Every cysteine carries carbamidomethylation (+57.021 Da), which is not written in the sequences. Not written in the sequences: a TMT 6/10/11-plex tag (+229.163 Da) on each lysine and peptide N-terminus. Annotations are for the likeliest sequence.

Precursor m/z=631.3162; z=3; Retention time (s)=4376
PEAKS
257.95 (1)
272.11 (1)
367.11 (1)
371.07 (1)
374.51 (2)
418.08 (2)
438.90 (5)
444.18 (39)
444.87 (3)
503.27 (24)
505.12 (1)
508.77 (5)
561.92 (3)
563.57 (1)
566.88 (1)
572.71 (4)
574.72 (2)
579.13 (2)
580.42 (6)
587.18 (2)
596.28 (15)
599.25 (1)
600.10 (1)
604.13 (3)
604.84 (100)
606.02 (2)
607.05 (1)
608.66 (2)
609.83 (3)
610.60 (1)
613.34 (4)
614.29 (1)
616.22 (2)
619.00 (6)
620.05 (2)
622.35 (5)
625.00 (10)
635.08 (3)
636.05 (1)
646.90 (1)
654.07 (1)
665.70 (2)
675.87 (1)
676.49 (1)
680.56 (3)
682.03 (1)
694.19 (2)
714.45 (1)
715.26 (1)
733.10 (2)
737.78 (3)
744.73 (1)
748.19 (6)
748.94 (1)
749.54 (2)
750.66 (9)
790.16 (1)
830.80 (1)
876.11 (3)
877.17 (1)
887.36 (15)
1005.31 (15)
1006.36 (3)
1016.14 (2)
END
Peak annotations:
561.92  y6
619.00  y7 +G
733.10  y9 +GG
444.18  y11(2+) +PG
508.77  y12(2+) +E
572.71  y13(2+) +Q
750.66  y16(2+) +ELL
635.08  b3 +YEL
748.19  b4 +L
876.11  b5 +Q
1005.31  b6 +E
503.27  b6(2+)
608.66  b9(2+) +PGG
665.70  b11(2+) +GG
737.78  b13(2+) +GS
625.00  p-H2O(3+)
636.05  b3+i
877.17  b5+i
1006.36  b6+i
First choice: YELLQEPGGGGGSGEGR, probability 99%
Monoisotopic mass: 1890.9275 Da
Error: -0.4 ppm
Intensity explained: 40%
Cleavages seen: 10 of 16
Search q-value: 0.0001
Source protein: Protocadherin 7 (Pcdh7, A0A0A6YY83)
Position in protein: 180-196
Neutral mass: 1890.927 Da

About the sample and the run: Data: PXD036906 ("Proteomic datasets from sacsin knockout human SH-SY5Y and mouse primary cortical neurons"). Organism of origin: Mus musculus. Cleaved with trypsin. Fragmented using CID. Fragment masses are of low resolution, good to about 0.5 m/z.